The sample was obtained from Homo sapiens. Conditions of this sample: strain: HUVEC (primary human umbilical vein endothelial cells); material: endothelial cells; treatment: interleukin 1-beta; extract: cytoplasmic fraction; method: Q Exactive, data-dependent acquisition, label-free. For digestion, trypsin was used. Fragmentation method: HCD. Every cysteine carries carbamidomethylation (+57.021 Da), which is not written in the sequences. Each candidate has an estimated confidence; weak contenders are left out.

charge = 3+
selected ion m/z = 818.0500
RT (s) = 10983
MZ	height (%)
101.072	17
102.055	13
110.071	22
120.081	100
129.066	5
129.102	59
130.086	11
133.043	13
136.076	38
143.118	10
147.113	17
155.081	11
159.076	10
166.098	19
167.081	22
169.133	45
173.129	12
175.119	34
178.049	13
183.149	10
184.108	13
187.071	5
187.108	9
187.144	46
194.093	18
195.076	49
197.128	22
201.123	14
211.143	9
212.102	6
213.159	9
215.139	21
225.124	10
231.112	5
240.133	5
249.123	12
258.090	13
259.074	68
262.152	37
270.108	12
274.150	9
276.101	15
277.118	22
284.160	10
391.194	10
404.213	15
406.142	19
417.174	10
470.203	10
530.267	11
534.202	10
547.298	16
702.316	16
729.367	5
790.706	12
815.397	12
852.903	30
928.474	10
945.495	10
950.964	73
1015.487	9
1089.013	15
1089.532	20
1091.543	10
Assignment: QM(ox)FEPVSCTFTYLLGDRESR
Reliability: 99%
Calculated mass: 2451.1199 Da | Share of listed intensity explained: 58% | Backbone bonds with an ion: 9 of 19 | Source protein: Persulfide dioxygenase ETHE1, mitochondrial (ETHE1, O95571) | Taxon: Homo sapiens | Measured neutral mass: 2451.128 Da
Peak annotations: 120.081 = Imm-F; 950.964 = y16^2+; 259.074 = b2-17; 169.133 = int(PV-28); 136.076 = Imm-Y; 262.152 = y2; 175.119 = y1; 852.903 = y14^2+; 277.118 = int(FE); 197.128 = int(PV); 406.142 = b3-17; 101.072 = a1; 702.316 = y6-17; 547.298 = y4; 276.101 = b2; 1089.013 = y18^2+; 102.055 = Imm-E; 258.090 = b2-18; 133.043 = Imm-C(cam); 249.123 = int(TF); 815.397 = y7-17; 530.267 = y4-17; 534.202 = b4-18; 284.160 = int(PVS); 1091.543 = y9-17; 391.194 = y3; 187.108 = int(VS); 274.150 = y4^2+; 1015.487 = y17^2+; 212.102 = b2-64; 231.112 = int(TF-18); 729.367 = y12^2+